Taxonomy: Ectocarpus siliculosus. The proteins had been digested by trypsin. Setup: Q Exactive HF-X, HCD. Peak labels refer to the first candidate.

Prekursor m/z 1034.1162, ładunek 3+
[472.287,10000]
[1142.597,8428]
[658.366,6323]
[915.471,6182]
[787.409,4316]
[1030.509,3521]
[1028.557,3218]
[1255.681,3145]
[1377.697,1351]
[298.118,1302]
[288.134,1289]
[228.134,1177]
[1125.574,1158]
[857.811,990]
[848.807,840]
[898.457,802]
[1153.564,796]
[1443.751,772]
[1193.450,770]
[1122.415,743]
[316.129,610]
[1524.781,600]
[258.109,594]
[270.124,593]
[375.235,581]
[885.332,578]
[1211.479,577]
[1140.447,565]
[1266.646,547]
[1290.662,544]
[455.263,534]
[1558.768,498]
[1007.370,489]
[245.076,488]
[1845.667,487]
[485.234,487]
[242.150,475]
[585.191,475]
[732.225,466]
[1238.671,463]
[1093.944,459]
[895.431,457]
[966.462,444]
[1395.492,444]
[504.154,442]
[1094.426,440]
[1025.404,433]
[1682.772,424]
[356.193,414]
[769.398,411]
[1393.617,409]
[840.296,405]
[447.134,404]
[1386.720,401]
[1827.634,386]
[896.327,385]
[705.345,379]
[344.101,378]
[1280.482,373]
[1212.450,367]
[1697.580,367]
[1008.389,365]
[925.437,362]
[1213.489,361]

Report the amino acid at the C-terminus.
It is arginine (R).

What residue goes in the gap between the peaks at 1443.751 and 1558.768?
The interval measures 115.017 and matches aspartate (D), residue mass 115.027.

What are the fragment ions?
- y3, 375.235
- y4, 472.287
- y5, 658.366
- y6, 787.409
- y7, 915.471
- y8, 1028.557
- y9, 1142.597
- y10, 1255.681
- y11, 1386.720
- y12, 1443.751
- y13, 1558.768
- b2, 316.129
- b8, 1025.404
- b10, 1211.479
- b15^2, 857.811
- b16, 1845.667
- y4-NH3, 455.263
- y4-NH3^2, 228.134
- y6-H2O, 769.398
- y9-NH3, 1125.574
- b2-H2O, 298.118
- b5-H2O, 585.191
- b6-H2O, 732.225
- b8-NH3, 1008.389
- b9-H2O, 1122.415
- b10-H2O, 1193.450
- b11-H2O, 1280.482
- b15-NH3, 1697.580
- b15-H2O^2, 848.807
- b16-H2O, 1827.634
- b21-NH3^2, 1213.489
- a2, 288.134
- internal-LQ, 242.150
- internal-DE, 245.076
- internal-QE, 258.109
- internal-NLQ, 356.193
- internal-SDED, 447.134
- internal-NLQE, 485.234

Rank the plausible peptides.
EWGDDM[+15.9949]KFDASDEDGMINLQEWPTVR [confident, 99%]

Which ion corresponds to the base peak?
The ion at m/z 472.287 is y4, corresponding to the last 4 residues (PTVR), charge 1+.

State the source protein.
Alkaline phosphatase (Esi_0016_0048, D7FLI4), residues 246 to 271.

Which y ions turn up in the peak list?
y3, y4, y5, y6, y7, y8, y9, y10, y11, y12 and y13.